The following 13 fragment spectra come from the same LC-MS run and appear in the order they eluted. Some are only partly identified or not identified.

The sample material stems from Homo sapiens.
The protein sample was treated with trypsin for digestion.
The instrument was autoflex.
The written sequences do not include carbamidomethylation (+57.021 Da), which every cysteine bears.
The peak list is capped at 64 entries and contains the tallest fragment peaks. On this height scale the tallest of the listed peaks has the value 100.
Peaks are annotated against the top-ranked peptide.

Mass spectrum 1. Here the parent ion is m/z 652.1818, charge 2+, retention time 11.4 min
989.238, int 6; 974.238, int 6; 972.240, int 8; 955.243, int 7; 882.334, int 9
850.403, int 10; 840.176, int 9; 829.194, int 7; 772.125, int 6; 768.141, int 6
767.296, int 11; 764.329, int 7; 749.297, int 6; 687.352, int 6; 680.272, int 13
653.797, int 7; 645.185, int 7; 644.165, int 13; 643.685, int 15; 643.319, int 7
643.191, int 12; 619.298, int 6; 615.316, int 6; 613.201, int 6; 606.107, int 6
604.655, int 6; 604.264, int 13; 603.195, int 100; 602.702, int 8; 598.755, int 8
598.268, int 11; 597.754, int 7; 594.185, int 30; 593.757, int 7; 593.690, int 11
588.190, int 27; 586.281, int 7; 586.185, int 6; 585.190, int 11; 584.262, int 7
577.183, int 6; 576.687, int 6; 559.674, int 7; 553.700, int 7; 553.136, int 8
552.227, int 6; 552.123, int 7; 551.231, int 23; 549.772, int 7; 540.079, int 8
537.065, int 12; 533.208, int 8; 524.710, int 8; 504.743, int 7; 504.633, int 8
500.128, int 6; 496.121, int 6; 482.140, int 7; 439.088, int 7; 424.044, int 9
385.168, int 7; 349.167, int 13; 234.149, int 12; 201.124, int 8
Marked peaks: 603.195 precursor-H3PO4^2, 551.231 y5, 349.167 y3, 234.149 y2, 643.191 precursor-H2O^2, 972.240 b9-H3PO4, 559.674 y10-H2O^2
Proposed peptide: S(ph)ES(ph)DSSDSDSK
Match confidence: less likely, 20%
Competing matches: S(ph)ESDS(ph)SDSDSK, less likely, 15%; SES(ph)DS(ph)SDSDSK, less likely, 15%; S(ph)ESDSS(ph)DSDSK, less likely, 15%
Precursor neutral mass: 1302.349 Da

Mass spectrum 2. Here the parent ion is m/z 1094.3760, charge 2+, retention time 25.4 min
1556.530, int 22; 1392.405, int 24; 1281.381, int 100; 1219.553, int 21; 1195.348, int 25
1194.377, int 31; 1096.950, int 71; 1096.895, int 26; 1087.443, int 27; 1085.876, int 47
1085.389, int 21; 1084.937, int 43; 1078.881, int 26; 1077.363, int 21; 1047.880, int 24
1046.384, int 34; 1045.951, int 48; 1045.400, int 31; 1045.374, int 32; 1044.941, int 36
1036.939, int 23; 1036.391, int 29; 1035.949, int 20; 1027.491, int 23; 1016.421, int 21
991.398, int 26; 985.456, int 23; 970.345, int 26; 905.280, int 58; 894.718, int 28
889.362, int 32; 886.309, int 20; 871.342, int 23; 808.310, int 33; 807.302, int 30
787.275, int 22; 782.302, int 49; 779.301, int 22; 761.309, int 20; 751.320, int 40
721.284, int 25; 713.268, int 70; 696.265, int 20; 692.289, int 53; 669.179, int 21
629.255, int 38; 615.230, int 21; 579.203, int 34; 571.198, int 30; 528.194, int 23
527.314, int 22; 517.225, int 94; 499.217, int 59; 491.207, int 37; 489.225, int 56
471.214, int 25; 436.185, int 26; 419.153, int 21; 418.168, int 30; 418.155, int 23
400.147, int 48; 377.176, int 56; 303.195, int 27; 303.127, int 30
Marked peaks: 1281.381 y10, 517.225 b5, 499.217 b5-H2O, 905.280 y7, 377.176 y3, 489.225 a5, 400.147 b4-H2O, 1085.876 precursor-NH3^2, 889.362 b8-H2O, 1045.400 precursor-H3PO4^2, 303.127 b3, 807.302 y7-H3PO4, 1392.405 y11-NH3, 418.155 b4, 787.275 y13-H3PO4^2, 1556.530 y12, 1085.389 precursor-H2O^2, 615.230 b6-NH3, 761.309 b7-H2O
Proposed peptide: SQSDVDFQSCESCS(ph)NSDR
Match confidence: about even, 40%
Competing matches: SQSDVDFQSCES(ph)CSNSDR, less likely, 35%; SQSDVDFQSCESCSNS(ph)DR, less likely, 15%
Source protein: Ubiquitin carboxyl-terminal hydrolase 33 (USP33, Q8TEY7)
Precursor neutral mass: 2186.737 Da

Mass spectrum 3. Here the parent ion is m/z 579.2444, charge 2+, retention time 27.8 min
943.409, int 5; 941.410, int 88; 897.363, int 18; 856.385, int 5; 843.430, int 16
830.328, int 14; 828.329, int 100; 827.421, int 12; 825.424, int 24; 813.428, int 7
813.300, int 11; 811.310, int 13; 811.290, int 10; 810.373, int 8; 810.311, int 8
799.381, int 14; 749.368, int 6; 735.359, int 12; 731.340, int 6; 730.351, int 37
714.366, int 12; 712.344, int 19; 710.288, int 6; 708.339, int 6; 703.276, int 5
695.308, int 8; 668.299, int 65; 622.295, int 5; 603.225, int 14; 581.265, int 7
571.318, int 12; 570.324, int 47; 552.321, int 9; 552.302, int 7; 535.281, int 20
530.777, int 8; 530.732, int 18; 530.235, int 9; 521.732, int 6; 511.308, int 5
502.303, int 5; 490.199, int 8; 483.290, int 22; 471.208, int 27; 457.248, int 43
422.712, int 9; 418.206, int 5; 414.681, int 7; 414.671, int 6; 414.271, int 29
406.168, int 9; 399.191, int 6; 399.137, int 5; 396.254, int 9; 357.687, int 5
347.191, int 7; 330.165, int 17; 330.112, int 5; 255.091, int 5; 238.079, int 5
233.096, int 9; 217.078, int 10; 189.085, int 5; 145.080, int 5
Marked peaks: 828.329 y7, 941.410 y8, 668.299 y6, 570.324 y6-H3PO4, 730.351 y7-H3PO4, 414.271 y4, 471.208 y8^2, 483.290 y5-H3PO4, 330.165 b3, 843.430 y8-H3PO4, 811.310 y7-NH3, 217.078 b2, 490.199 b4, 810.311 y7-H2O, 581.265 y5, 414.671 y7^2, 189.085 a2, 856.385 b8-H3PO4
Proposed peptide: SELCSS(ph)PLGK
Match confidence: almost certain, 99%
Mass error: -8.0 ppm
Source protein: Little elongation complex subunit 1 (ICE1, Q9Y2F5)
Precursor neutral mass: 1156.474 Da

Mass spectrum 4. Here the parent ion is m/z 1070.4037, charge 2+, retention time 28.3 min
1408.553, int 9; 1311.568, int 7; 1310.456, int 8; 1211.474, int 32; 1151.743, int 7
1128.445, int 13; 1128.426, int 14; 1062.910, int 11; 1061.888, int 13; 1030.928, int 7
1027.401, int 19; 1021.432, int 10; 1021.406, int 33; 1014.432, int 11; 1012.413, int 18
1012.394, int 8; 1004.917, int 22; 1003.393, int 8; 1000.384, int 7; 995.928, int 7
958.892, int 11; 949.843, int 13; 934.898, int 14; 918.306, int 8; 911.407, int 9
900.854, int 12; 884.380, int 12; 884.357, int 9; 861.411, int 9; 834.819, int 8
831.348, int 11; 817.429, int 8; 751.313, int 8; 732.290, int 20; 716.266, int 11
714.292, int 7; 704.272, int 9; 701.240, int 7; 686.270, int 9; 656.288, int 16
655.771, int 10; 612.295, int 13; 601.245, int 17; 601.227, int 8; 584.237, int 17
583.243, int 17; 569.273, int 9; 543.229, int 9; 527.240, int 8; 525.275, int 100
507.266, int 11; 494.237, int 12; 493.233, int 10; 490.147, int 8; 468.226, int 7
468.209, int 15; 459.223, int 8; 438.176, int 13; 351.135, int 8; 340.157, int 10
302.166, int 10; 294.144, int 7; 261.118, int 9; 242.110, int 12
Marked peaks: 525.275 y5, 1021.406 precursor-H3PO4^2, 1211.474 y11-H3PO4, 732.290 b6, 601.245 b5, 583.243 b5-H2O, 468.209 b4-H2O, 1061.888 precursor-NH3^2, 1128.445 y10, 884.380 y8, 507.266 y5-H2O, 831.348 b7, 655.771 y12-H3PO4^2, 340.157 b3-H2O, 1408.553 y12
Proposed peptide: ELDQDMVT(ph)EDEDDPGSHK
Match confidence: highly likely, 90%
Mass error: -2.8 ppm
Source protein: Bromodomain adjacent to zinc finger domain protein 1A (BAZ1A, Q9NRL2)
Precursor neutral mass: 2138.793 Da

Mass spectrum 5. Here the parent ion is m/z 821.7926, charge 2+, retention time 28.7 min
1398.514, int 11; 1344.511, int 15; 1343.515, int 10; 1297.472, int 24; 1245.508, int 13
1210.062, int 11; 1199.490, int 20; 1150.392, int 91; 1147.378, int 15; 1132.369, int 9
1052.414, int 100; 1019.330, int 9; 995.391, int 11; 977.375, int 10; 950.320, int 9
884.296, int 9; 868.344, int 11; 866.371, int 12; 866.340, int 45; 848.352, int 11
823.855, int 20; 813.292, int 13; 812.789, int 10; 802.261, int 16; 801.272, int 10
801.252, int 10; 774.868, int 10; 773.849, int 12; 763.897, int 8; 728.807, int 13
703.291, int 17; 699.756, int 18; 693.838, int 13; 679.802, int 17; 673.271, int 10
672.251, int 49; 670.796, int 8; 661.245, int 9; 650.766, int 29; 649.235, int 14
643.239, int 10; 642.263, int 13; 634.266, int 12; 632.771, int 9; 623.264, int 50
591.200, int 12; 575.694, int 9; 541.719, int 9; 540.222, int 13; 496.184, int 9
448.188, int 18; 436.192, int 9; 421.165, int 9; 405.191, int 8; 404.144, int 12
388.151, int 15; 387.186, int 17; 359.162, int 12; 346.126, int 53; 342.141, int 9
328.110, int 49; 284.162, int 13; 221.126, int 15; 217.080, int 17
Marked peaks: 1052.414 y9-H3PO4, 1150.392 y9, 346.126 b3, 328.110 b3-H2O, 866.340 y7-H3PO4, 650.766 y11-H3PO4^2, 1297.472 y10, 1199.490 y10-H3PO4, 699.756 y11^2, 217.080 a2, 387.186 y3-H2O, 703.291 y6-H3PO4, 649.235 y10^2, 813.292 precursor-NH3^2, 634.266 y5, 1398.514 y11, 995.391 y8-H3PO4, 801.272 y6, 812.789 precursor-H2O^2, 1132.369 y9-H2O, 575.694 y9^2, 661.245 b6-H2O, 405.191 y3
Proposed peptide: DETFGEYS(ph)DNEEK
Match confidence: almost certain, 99%
Mass error: -0.8 ppm
Precursor neutral mass: 1641.571 Da

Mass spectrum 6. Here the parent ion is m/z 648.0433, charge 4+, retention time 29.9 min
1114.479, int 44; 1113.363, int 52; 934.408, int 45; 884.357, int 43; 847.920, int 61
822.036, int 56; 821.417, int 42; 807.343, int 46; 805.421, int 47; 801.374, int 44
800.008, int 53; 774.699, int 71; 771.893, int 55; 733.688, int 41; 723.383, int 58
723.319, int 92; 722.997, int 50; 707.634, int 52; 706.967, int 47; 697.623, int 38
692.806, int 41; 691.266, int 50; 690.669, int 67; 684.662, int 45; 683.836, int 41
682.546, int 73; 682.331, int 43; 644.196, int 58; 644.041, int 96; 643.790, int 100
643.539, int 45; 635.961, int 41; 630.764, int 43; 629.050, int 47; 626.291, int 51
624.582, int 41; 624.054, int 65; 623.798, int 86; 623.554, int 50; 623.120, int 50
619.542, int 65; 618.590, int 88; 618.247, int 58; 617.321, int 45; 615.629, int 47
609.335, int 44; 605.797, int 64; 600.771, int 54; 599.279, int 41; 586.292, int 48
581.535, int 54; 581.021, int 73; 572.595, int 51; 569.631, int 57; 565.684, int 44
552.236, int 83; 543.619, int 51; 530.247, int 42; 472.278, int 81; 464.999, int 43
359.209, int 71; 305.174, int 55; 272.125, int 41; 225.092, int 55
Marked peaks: 643.790 precursor-NH3^4, 644.041 precursor-NH3^4 isotope, 552.236 b5, 472.278 y4, 723.383 y6, 305.174 y5^2, 623.554 precursor-H3PO4^4, 722.997 y18^3, 805.421 y7-NH3, 643.539 precursor-H2O^4, 609.335 y5, 884.357 b15^2
Proposed peptide: AVDHEET(ph)PVRYSSSEVNHLSPR
Match confidence: about even, 45%
Competing matches: AVDHEETPVRY(ph)SSSEVNHLSPR, less likely, 35%
Precursor neutral mass: 2588.144 Da

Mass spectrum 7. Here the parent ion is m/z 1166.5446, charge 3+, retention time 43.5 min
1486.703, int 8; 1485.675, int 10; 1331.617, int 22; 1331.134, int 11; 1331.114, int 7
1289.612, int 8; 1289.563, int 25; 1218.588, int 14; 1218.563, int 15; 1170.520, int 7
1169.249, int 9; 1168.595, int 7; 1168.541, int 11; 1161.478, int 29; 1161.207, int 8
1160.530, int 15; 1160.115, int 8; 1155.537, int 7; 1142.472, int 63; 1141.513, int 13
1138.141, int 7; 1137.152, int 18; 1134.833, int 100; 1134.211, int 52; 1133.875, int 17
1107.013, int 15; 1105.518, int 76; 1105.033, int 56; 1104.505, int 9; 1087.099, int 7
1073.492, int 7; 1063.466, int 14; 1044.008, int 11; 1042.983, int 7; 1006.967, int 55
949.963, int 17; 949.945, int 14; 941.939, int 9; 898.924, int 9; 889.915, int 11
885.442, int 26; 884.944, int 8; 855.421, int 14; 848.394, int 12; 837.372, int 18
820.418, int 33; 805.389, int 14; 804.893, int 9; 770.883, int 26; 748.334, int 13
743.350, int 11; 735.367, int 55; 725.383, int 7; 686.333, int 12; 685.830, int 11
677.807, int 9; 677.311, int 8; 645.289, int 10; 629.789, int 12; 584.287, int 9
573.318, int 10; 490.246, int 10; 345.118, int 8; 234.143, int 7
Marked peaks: 1105.033 b21^2, 1006.967 b19^2, 1134.211 precursor-H3PO4^3 isotope, 1289.563 y11, 837.372 y7, 1133.875 precursor-H3PO4^3, 1160.530 precursor-H2O^3, 1063.466 y9, 805.389 b15^2 isotope, 855.421 b16^2, 743.350 y13^2, 1331.134 b25^2, 889.915 b17-H2O^2, 645.289 y11^2, 573.318 y5, 1485.675 y13, 898.924 b17^2, 804.893 b15^2, 677.807 b12^2 isotope, 677.311 b12^2, 234.143 y2
Proposed peptide: RAPQAFEHSDVDGVVTSTDPVPEPEPS(ph)PLESK
Match confidence: highly likely, 85%
Mass error: +2.4 ppm
Source protein: Junctional cadherin 5-associated protein (JCAD, Q9P266)
Precursor neutral mass: 3496.612 Da

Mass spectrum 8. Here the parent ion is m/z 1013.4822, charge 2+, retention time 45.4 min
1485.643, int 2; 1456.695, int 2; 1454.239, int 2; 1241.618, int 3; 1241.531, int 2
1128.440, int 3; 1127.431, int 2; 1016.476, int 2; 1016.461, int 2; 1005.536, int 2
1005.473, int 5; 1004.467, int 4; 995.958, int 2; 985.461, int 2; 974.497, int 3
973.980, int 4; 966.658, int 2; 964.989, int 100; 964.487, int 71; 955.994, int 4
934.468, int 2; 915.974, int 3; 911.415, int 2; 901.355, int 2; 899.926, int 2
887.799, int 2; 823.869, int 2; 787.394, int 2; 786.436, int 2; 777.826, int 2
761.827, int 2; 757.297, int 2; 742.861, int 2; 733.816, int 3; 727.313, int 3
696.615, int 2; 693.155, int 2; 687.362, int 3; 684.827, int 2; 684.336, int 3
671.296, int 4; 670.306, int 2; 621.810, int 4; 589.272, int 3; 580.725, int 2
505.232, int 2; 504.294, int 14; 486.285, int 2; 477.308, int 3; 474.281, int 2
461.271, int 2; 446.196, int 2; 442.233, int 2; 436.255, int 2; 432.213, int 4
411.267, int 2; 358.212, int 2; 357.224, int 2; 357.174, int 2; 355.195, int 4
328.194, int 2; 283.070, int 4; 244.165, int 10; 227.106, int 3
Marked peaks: 964.989 precursor-H3PO4^2 isotope, 964.487 precursor-H3PO4^2, 504.294 b4, 244.165 y2, 355.195 y3-H2O, 1004.467 precursor-H2O^2, 687.362 y7, 1241.618 b11-H3PO4, 733.816 b13-NH3^2, 761.827 y14^2, 786.436 y8, 357.224 b3, 670.306 b11^2, 486.285 b4-H2O, 1127.431 b9, 357.174 GAVE internal, 1456.695 b14-H3PO4
Proposed peptide: RVTFPS(ph)DEDIVSGAVEPK
Match confidence: highly likely, 90%
Mass error: +2.1 ppm
Source protein: Protein phosphatase 1 regulatory subunit 37 (PPP1R37, O75864)
Precursor neutral mass: 2024.950 Da

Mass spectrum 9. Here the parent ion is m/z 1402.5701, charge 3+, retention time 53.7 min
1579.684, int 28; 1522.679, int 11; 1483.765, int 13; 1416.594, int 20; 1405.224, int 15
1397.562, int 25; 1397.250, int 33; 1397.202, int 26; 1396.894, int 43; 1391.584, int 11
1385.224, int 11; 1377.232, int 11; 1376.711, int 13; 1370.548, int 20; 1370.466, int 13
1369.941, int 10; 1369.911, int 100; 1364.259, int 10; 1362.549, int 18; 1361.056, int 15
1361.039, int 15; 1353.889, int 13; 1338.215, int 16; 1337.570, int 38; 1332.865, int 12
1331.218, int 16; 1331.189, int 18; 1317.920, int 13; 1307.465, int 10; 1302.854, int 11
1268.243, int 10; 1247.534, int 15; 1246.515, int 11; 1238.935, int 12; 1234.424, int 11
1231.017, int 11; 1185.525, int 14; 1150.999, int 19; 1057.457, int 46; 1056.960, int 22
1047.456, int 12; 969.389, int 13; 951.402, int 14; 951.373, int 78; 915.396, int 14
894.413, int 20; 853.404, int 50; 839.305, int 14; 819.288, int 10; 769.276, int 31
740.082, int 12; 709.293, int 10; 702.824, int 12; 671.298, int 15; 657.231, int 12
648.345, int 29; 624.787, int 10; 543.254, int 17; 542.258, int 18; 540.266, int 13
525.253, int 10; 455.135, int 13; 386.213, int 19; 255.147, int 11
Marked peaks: 1369.911 precursor-H3PO4^3, 951.373 b9-H3PO4, 1057.457 y19^2 isotope, 1396.894 precursor-NH3^3, 769.276 b7, 648.345 y5, 1056.960 y19^2, 894.413 y7, 1416.594 y25^2, 386.213 y3, 1150.999 y21^2, 542.258 b6-H3PO4, 671.298 b7-H3PO4, 915.396 y16^2, 255.147 y2-NH3, 1231.017 y22^2
Proposed peptide: S(ph)QSASVES(ph)IPEVLEECTSPADHSDSASVHDMDYVNPR
Match confidence: more likely than not, 70%
Competing matches: SQS(ph)ASVES(ph)IPEVLEECTSPADHSDSASVHDMDYVNPR, less likely, 5%; SQSAS(ph)VES(ph)IPEVLEECTSPADHSDSASVHDMDYVNPR, less likely, 5%
Source protein: Golgi-specific brefeldin A-resistance guanine nucleotide exchange factor 1 (GBF1, Q92538)
Precursor neutral mass: 4204.688 Da

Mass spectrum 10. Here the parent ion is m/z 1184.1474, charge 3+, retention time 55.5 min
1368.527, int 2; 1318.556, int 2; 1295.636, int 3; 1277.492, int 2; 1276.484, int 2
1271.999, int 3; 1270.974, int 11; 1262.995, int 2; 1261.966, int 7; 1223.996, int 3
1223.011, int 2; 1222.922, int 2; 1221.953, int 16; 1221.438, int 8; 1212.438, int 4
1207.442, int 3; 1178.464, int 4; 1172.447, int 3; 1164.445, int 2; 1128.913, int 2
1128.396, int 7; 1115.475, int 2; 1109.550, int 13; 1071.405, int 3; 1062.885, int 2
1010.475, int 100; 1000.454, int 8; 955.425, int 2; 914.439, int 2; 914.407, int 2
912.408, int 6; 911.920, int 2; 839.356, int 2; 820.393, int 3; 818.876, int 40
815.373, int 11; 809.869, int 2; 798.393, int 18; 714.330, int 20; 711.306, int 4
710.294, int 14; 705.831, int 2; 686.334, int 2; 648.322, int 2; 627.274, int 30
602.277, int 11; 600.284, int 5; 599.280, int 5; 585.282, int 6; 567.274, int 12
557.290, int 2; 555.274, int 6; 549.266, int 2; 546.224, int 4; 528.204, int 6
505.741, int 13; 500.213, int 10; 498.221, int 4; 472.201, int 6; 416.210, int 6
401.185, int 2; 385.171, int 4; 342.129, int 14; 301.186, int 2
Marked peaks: 1010.475 y10, 818.876 y15^2, 627.274 PEDWV internal, 714.330 b7, 798.393 y8, 342.129 PED internal, 505.741 y10^2, 1109.550 y11, 567.274 b6-H2O, 602.277 y6, 815.373 b8, 1000.454 b10, 555.274 y11^2, 585.282 b6, 528.204 PEDW internal, 416.210 y4, 472.201 b5, 498.221 PVDAD internal, 1178.464 precursor-NH3^3, 385.171 b4, 1295.636 y12, 301.186 y3, 1115.475 b11, 686.334 a7, 955.425 y18^2, 557.290 a6, 911.920 y17^2, 809.869 y15-H2O^2, 1368.527 y25^2, 648.322 y12^2, 705.831 y13^2
Proposed peptide: TDPASLETGQDS(ph)EDDSGEPEDWVPDPVDADPGK
Match confidence: more likely than not, 70%
Competing matches: TDPASLETGQDSEDDS(ph)GEPEDWVPDPVDADPGK, less likely, 25%
Source protein: Anaphase-promoting complex subunit 2 (ANAPC2, Q9UJX6)
Precursor neutral mass: 3549.420 Da

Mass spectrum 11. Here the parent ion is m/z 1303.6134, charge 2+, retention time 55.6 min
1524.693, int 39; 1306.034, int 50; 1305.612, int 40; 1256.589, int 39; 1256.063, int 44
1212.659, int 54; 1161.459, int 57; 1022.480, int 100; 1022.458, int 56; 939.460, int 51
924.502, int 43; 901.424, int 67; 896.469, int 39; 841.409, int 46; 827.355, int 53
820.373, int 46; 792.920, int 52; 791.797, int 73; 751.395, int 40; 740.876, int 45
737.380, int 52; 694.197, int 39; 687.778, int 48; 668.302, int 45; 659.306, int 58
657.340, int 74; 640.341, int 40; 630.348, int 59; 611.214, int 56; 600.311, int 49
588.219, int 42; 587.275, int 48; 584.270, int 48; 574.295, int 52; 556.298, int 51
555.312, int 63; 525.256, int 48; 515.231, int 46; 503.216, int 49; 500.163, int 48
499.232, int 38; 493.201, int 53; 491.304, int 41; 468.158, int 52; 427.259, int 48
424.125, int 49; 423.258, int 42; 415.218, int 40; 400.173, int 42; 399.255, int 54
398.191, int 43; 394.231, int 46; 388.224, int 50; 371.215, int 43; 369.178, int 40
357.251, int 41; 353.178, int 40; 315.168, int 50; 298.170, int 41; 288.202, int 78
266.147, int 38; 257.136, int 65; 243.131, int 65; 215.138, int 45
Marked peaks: 1022.480 y8, 657.340 b6, 243.131 b2, 556.298 b5, 600.311 y5-H3PO4, 427.259 b4, 215.138 a2, 668.302 y11-NH3^2, 924.502 y8-H3PO4, 357.251 y3
Proposed peptide: LEAIETQDPSLGCGLPLNCT(ph)PIK
Match confidence: highly likely, 90%
Mass error: -1.8 ppm
Source protein: Histone chaperone ASF1B (ASF1B, Q9NVP2)
Precursor neutral mass: 2605.212 Da

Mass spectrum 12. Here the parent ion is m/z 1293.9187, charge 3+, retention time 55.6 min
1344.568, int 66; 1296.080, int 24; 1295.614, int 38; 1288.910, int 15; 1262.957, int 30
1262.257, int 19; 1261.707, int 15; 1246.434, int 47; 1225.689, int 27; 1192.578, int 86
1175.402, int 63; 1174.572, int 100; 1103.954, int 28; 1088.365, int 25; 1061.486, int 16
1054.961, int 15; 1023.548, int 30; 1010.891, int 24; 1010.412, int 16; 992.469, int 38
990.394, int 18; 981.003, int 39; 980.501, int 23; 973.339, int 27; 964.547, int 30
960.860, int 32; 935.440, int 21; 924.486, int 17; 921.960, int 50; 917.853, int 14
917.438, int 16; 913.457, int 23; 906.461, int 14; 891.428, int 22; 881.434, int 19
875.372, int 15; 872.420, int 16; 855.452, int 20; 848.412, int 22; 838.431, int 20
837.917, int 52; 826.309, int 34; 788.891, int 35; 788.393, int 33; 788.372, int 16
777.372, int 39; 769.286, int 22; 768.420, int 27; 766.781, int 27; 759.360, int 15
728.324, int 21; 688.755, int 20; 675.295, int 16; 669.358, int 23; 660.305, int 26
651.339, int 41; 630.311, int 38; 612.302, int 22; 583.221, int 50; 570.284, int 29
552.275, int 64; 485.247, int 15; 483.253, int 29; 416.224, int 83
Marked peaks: 1174.572 b12-H2O, 1192.578 b12, 416.224 y4, 1344.568 y27^2, 1175.402 y11, 583.221 y5, 1246.434 y12, 777.372 b8, 630.311 b7, 992.469 b10, 826.309 y8, 960.860 y19^2, 570.284 PTNAVS internal, 483.253 PTNAV internal, 766.781 y15^2, 973.339 y9, 1088.365 y10, 769.286 y7, 891.428 b9, 612.302 b7-H2O, 728.324 y8-H3PO4, 990.394 y10-H3PO4, 1010.412 y20^2, 1061.486 b11-H2O, 759.360 b8-H2O, 875.372 y9-H3PO4, 485.247 y5-H3PO4
Proposed peptide: SAVSPSTFNTSIPTNAVSVVSSVDSAQASDM(ox)GGES(ph)PGSR
Match confidence: highly likely, 90%
Mass error: +4.9 ppm
Source protein: Lipopolysaccharide-responsive and beige-like anchor protein (LRBA, P50851)
Precursor neutral mass: 3878.734 Da

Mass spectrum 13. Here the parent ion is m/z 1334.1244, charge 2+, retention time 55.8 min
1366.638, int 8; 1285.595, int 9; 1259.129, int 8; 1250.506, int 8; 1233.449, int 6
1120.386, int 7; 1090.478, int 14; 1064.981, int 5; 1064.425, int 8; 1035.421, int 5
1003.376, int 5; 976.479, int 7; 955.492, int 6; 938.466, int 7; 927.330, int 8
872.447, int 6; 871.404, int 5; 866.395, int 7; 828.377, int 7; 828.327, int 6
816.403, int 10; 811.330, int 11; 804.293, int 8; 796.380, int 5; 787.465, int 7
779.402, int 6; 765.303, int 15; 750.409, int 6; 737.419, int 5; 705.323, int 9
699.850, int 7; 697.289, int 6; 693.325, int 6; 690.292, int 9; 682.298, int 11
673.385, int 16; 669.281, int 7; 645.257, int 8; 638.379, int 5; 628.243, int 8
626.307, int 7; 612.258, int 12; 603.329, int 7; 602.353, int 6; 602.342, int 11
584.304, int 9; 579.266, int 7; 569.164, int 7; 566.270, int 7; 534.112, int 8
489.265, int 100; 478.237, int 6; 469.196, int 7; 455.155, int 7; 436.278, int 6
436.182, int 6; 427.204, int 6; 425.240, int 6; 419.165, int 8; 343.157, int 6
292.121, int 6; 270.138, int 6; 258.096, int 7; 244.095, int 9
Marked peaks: 489.265 y5, 673.385 y7, 976.479 y10, 828.327 b8-H2O, 872.447 y9-NH3, 602.353 y6
Proposed peptide: LEDAESSNPNLQS(ph)LLSTDALPSASK
Match confidence: less likely, 30%
Competing matches: LEDAESSNPNLQSLLS(ph)TDALPSASK, less likely, 10%; LEDAESS(ph)NPNLQSLLSTDALPSASK, less likely, 10%
Precursor neutral mass: 2666.234 Da